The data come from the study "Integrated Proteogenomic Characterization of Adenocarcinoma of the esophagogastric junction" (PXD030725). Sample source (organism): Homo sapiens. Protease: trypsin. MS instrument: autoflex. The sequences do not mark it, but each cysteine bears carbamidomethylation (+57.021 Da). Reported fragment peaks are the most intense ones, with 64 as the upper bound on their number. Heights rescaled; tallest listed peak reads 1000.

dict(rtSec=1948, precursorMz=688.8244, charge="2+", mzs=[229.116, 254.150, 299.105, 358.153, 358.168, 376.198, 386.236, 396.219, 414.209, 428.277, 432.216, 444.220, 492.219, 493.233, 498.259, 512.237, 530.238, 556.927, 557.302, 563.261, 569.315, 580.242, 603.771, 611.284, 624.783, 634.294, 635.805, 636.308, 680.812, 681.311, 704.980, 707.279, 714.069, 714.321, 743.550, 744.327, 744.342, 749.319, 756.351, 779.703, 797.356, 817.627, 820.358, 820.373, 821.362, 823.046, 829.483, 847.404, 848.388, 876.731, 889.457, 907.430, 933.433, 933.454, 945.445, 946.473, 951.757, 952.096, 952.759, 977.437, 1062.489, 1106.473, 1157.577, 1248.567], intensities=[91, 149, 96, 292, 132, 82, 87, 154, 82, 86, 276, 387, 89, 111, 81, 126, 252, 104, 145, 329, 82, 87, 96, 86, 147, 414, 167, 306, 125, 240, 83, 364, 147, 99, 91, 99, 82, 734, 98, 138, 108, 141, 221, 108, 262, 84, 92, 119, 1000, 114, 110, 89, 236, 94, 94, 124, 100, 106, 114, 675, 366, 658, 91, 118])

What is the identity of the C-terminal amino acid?
R = arginine.

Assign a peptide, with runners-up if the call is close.
KWELICDQER 99%

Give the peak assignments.
444.220 b3
1062.489 y8
707.279 y5
432.216 y3
820.358 y6
624.783 y9^2
557.302 b4
1248.567 y9
945.445 b7
933.454 y7
414.209 y3-18

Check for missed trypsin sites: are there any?
1, C-terminal to K1.

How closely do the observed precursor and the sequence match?
The expected m/z is 688.8350, making the error -15.4 ppm.